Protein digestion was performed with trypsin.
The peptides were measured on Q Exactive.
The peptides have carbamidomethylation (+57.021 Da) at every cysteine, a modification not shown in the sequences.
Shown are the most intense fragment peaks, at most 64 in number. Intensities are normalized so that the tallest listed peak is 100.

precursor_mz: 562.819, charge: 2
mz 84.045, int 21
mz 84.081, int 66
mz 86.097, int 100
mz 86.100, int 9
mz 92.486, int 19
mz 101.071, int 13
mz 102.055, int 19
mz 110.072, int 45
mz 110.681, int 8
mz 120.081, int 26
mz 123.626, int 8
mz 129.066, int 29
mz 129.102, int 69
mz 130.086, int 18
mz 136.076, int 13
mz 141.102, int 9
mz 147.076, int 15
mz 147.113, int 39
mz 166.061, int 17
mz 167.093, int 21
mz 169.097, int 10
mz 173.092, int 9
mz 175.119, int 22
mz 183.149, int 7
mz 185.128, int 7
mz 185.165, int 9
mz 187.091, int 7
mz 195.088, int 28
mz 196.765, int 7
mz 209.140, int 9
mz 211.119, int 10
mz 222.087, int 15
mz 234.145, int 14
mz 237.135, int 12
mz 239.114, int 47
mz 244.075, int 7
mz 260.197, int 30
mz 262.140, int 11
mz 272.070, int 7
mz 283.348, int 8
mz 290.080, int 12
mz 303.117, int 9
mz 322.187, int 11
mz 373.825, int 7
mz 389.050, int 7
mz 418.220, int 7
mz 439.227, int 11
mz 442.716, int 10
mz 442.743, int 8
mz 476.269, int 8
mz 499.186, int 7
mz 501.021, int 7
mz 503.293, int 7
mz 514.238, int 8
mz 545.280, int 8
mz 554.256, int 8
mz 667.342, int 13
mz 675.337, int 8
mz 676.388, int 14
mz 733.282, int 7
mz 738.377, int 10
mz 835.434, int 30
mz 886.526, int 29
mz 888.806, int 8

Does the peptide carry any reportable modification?
No.

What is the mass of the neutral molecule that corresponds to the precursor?
Using (m/z − 1.00728) × 2, the mass is 1123.623 Da.

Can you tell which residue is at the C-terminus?
Residue: lysine (K).

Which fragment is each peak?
[(84.081, "immonium K-NH3"), (86.097, "immonium L/I"), (110.072, "immonium H"), (129.102, "y1-H2O"), (130.086, "y1-NH3"), (147.113, "y1"), (211.119, "a2"), (239.114, "b2"), (262.140, "y2"), (476.269, "y4"), (503.293, "y9-H2O²⁺"), (676.388, "y6"), (886.526, "y8")]

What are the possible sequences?
THPISLTLDK, almost certain

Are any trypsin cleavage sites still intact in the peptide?
Zero missed sites.

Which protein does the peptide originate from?
Bridge-like lipid transfer protein family member 3B (bltp3b, A0A8C4IVL5), residues 77 to 86.

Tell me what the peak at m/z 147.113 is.
Identity of m/z 147.113: y1 - the last residue (K), charge 1+.

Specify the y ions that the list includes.
y1, y2, y4, y6 and y8.